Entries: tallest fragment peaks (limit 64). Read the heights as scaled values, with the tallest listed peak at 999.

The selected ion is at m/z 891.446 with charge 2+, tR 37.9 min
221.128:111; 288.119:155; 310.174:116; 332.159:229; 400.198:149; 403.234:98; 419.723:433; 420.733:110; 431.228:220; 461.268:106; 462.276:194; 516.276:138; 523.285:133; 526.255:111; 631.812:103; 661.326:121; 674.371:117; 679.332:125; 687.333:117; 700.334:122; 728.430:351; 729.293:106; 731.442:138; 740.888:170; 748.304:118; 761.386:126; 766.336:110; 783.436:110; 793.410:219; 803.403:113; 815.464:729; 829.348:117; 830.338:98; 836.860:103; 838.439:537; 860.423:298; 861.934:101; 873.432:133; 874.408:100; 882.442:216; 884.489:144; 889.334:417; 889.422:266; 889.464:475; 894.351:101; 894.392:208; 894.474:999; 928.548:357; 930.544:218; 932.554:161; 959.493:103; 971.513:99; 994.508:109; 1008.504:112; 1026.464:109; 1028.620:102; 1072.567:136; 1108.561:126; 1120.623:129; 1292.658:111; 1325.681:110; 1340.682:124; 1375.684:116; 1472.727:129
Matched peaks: 882.442 (parent-H2O^2+); 884.489 (y7); 523.285 (y4); 1120.623 (y9); 1472.727 (b14); 687.333 (b13^2+); 310.174 (y2); 1292.658 (y11); 783.436 (y6)
Proposed peptides:
#1 FAAAEGDHVTFLNVYK: 90%
Monoisotopic mass: 1780.8784 Da | Intensity explained: 10% | Cleavages seen: 7 of 15 | From protein: Probable pre-mRNA-splicing factor ATP-dependent RNA helicase DEAH9 (At4g18465, F4JRJ6) | Species: Arabidopsis thaliana | Measured neutral mass: 1780.877 Da

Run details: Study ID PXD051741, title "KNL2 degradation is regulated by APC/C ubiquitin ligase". The sample material stems from Arabidopsis thaliana. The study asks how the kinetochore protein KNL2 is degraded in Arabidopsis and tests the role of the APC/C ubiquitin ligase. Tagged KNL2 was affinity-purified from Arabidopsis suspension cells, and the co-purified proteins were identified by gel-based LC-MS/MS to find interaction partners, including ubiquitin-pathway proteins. Sample details: extract: IgG bead affinity purification, in-gel tryptic digest. The proteins were cleaved with trypsin. The spectra were recorded on maXis.